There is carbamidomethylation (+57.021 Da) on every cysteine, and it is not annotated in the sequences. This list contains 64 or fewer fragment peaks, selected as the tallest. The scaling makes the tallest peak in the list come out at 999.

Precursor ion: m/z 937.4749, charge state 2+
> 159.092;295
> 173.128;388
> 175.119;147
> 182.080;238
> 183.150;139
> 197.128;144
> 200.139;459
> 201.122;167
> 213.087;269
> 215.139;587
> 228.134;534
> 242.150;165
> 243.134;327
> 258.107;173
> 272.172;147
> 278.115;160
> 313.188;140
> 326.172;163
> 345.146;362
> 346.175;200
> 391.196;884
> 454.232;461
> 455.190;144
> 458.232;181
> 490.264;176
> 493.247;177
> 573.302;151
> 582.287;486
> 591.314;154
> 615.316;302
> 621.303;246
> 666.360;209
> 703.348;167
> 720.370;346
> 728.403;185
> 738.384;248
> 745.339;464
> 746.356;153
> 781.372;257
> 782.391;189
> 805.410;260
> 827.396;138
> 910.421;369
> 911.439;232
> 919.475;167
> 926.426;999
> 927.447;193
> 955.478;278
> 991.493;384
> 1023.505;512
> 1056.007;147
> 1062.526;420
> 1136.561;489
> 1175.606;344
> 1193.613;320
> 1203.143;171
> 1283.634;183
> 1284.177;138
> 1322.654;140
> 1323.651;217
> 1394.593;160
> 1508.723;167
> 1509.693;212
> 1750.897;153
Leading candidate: NLYVTFPIPDLQQYY
Chance of being right: 99%
Modified residues: none
Theoretical neutral mass: 1872.9298 Da
Precursor mass error: +2.9 ppm
Specificity: one end was not made by the enzyme
Residues the ladder does not order: N1-L2, P7-I8, P9-Q13
What each peak is:
ion	m/z
y1	182.080
y2	345.146
y7	926.426
y9	1136.561
y10	1283.634
b2	228.134
b3	391.196
b4	490.264
b5	591.314
b6	738.384
y3-H2O	455.190
b5-H2O	573.302
b6-H2O	720.370
a2	200.139
internal IPD	326.172
internal TFP	346.175
internal PDLQ	454.232
internal PDLQQ	582.287

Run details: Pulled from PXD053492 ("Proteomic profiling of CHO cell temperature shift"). The sample derives from Cricetulus griseus. Sample details: strain: CHO-K1 (monoclonal antibody producing); material: cells; medium: SFM-II; treatment: temperature shift to 31 °C. Protein cleavage by trypsin. The mass spectrometer used was Orbitrap Eclipse, with HCD as the fragmentation method.